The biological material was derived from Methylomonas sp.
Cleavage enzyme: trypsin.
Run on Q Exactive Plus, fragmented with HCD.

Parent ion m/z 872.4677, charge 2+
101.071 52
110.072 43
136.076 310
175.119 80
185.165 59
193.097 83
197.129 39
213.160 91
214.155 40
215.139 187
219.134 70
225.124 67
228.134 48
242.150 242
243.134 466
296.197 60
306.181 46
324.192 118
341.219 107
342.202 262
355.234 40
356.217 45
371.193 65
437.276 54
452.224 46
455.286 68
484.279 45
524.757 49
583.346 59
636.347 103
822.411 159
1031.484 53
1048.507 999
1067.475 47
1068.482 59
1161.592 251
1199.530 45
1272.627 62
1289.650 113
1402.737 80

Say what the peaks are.
1048.507,y9
243.134,b2
136.076,immonium Y
342.202,b3
1161.592,y10
242.150,internal-LQ
215.139,a2
822.411,y7
324.192,b3-H2O
1289.650,y11
341.219,internal-VLQ
636.347,y5
213.160,internal-LV
1402.737,y12
175.119,y1
455.286,b4
225.124,b2-H2O
371.193,internal-GEAI
1272.627,y11-NH3
185.165,internal-LV-CO
583.346,b5
437.276,b4-H2O
1031.484,y9-NH3
101.071,immonium Q
524.757,y9^2
228.134,internal-IN
452.224,y3
355.234,internal-LQL
214.155,internal-LQ-CO

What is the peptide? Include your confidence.
ELVLQLPEGEAINYR
Confidence: 99%
Also possible: none in contention

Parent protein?
Na(+)-translocating NADH-quinone reductase subunit F (nqrF, A0AA91DFC9, Methylomonas koyamae), residues 147 to 161 (other genes whose proteins hold it: 1).

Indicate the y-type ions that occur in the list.
y1, y3, y5, y7, y9, y10, y11 and y12.

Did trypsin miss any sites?
No missed sites.